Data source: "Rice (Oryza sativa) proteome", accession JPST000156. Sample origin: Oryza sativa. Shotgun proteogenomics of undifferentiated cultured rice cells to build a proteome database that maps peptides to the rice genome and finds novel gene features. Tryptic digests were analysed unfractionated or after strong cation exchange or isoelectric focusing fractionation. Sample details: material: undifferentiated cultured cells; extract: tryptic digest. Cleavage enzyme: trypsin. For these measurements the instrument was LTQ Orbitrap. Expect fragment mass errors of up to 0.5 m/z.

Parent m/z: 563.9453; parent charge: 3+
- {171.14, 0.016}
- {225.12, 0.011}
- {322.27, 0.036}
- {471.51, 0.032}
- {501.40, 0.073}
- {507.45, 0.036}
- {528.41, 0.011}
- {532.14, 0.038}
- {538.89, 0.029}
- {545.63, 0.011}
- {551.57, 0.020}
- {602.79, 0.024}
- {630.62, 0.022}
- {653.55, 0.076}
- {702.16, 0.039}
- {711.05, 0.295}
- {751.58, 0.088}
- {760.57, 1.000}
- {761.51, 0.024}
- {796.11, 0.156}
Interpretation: VAVDTQGLEGNKNC[+57.0215]GK (confidence 90%)
Precursor mass error: -0.7 ppm | Explained intensity: 84% | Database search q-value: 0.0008 | Measured neutral mass: 1688.814 Da | Order taken from the database: G7-K16
Labelled peaks: b2 (171.14); y14^3 (507.45); y10^2 (538.89); y11^2 (602.79); y12^2 (653.55); y13^2 (711.05); y14-H2O^2 (751.58); y14^2 (760.57); y15^2 (796.11)